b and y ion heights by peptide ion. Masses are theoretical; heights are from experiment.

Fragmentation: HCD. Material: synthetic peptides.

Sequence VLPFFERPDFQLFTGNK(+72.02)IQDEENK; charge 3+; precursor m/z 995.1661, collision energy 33
147.113	189	y1+
213.160	404	b2+
261.156	580	y2+
310.213	50	b3+
390.198	237	y3+
457.281	30	b4+
519.241	498	y4+
538.267	71	y8++
634.268	620	y5+
674.323	52	y11++
688.854	54	b11++
733.392	88	b6+
762.326	866	y6+
875.411	999	y7+
889.493	82	b7+
1075.527	345	y8+
1101.573	133	b9+
1189.570	298	y9+
1190.574	198	y19++
1246.591	870	y10+
1264.109	178	y20++
1337.643	67	y21++
1347.639	729	y11+
1376.700	165	b11+
1386.169	459	y22++
1489.784	144	b12+
1494.707	305	y12+
1607.791	97	y13+
1636.852	67	b13+
1737.900	71	b14+

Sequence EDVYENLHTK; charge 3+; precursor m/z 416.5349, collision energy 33
147.113	999	y1+
245.077	218	b2+
248.160	957	y2+
306.677	33	y5++
344.145	56	b3+
371.198	63	y6++
385.219	716	y3+
452.730	192	y7++
498.303	261	y4+
612.346	785	y5+
741.389	818	y6+
904.452	306	y7+

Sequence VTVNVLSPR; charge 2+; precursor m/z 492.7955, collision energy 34
175.119	327	y1+
201.123	421	b2+
272.172	97	y2+
300.192	16	b3+
359.204	305	y3+
414.235	108	b4+
472.288	674	y4+
513.303	19	b5+
571.356	358	y5+
685.399	999	y6+
784.468	735	y7+
885.515	263	y8+

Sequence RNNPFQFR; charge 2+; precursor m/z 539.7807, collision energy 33
175.119	999	y1+
241.627	111	b4++
271.151	80	b2+
322.187	178	y2+
347.687	75	y5++
385.194	471	b3+
450.246	94	y3+
597.314	86	y4+
629.315	365	b5+
694.367	484	y5+
757.374	568	b6+
808.410	285	y6+
904.442	237	b7+
922.453	574	y7+

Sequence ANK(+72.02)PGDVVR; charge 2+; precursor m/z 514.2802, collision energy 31
175.119	204	y1+
186.087	110	b2+
274.187	30	y2+
321.682	53	y6++
373.256	102	y3+
386.203	288	b3+
421.740	133	y7++
483.256	23	b4+
488.283	32	y4+
545.304	127	y5+
642.357	999	y6+
842.473	98	y7+

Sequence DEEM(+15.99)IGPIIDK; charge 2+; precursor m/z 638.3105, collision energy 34
147.113	336	y1+
245.077	425	b2+
262.140	483	y2+
374.119	369	b3+
375.224	453	y3+
488.308	24	y4+
521.155	252	b4+
585.361	290	y5+
642.382	999	y6+
755.466	475	y7+
902.502	130	y8+
1031.544	98	y9+